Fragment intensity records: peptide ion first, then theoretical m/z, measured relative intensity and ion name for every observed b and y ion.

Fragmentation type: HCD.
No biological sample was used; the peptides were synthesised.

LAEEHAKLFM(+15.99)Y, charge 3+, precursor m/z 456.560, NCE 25
182.081 16 y1
185.128 10 b2
329.117 6 y2
463.234 7 y7^2
476.185 2 y3
520.282 2 b9^2
527.755 5 y8^2
592.276 22 y9^2
593.800 7 b10^2
627.795 100 y10^2
717.364 4 y5
779.405 3 b7
788.401 5 y6
925.460 3 y7
1054.503 1 y8

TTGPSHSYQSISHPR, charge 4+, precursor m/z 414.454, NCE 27
203.103 23 b2
205.119 7 y3^2
248.635 13 y4^2
260.124 1 b3
272.172 40 y2
305.177 5 y5^2
348.693 8 y6^2
404.535 5 y10^3
409.231 22 y3
412.722 3 y7^2
433.546 5 y11^3
465.897 23 y12^3
484.904 78 y13^3
494.254 3 y8^2
496.263 100 y4
518.587 21 y14^3
537.770 11 y9^2
606.299 10 y10^2
609.347 22 y5
649.815 11 y11^2
696.379 39 y6
698.342 9 y12^2
726.853 4 y13^2
824.437 6 y7
1074.533 1 y9

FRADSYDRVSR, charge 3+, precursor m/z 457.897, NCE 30
175.119 19 y1
259.164 51 y4^2
262.151 9 y2
304.177 5 b2
316.677 2 y5^2
361.219 15 y3
375.214 2 b3
441.725 100 y7^2
490.241 43 b4
499.239 8 y8^2
506.236 10 b8^2
534.757 46 y9^2
555.770 3 b9^2
577.273 16 b5
599.286 6 b10^2
740.336 4 b6
855.363 11 b7

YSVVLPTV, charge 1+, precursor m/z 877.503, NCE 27
219.134 7 y2
251.103 4 b2
316.187 100 y3
350.171 25 b3
429.271 31 y4
449.239 49 b4
528.339 2 y5
562.324 18 b5
659.376 2 b6
760.424 1 b7

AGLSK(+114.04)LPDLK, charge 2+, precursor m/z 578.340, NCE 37
129.066 5 b2
147.113 30 y1
242.150 10 b3
260.197 66 y2
329.182 4 b4
375.224 10 y3
414.253 2 y6^2
457.769 7 y7^2
472.277 100 y4
514.311 4 y8^2
571.320 4 b5
585.361 37 y5
684.404 7 b6
827.499 13 y6
896.484 4 b8
914.531 37 y7
1027.615 3 y8
1084.636 2 y9

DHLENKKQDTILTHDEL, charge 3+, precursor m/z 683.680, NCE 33
132.102 4 y1
253.093 100 b2
366.177 23 b3
433.230 6 b7^2
495.220 10 b4
497.259 7 b8^2
513.230 16 y4
554.773 4 b9^2
605.297 5 b10^2
609.263 3 b5
614.278 12 y5
656.841 2 y11^2
661.839 5 b11^2
718.381 3 b12^2
720.888 1 y12^2
727.362 8 y6
737.358 3 b6
768.904 11 b13^2
777.910 2 y13^2
837.434 2 b14^2
840.446 2 y7
842.431 7 y14^2
865.453 2 b7
898.973 8 y15^2
941.494 5 y8
1056.521 4 y9
1184.579 1 y10
1312.674 1 y11

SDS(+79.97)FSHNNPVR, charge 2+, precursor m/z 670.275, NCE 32
175.119 53 y1
203.066 15 b2
274.187 6 y2
368.696 47 y6^2
371.240 66 y3
412.212 18 y7^2
485.283 44 y4
485.746 51 y8^2
569.245 13 y9^2
599.326 89 y5
736.385 87 y6
823.417 100 y7
969.310 7 b8
970.485 56 y8

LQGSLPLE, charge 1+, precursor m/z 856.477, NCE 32
242.150 22 b2
261.145 13 y2
299.171 7 b3
358.197 100 y3
386.203 23 b4
471.281 28 y4
499.287 6 b5
596.340 4 b6

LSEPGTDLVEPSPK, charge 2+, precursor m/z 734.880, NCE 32
147.113 2 y1
201.123 13 b2
244.166 25 y2
330.166 4 b3
331.198 4 y3
428.250 46 y4
484.240 9 b5
557.293 22 y5
570.301 100 y11^2
585.288 1 b6
634.822 2 y12^2
656.361 21 y6
769.445 19 y7
884.472 19 y8
985.520 11 y9
1042.542 22 y10
1139.594 72 y11
1268.637 3 y12
1355.669 4 y13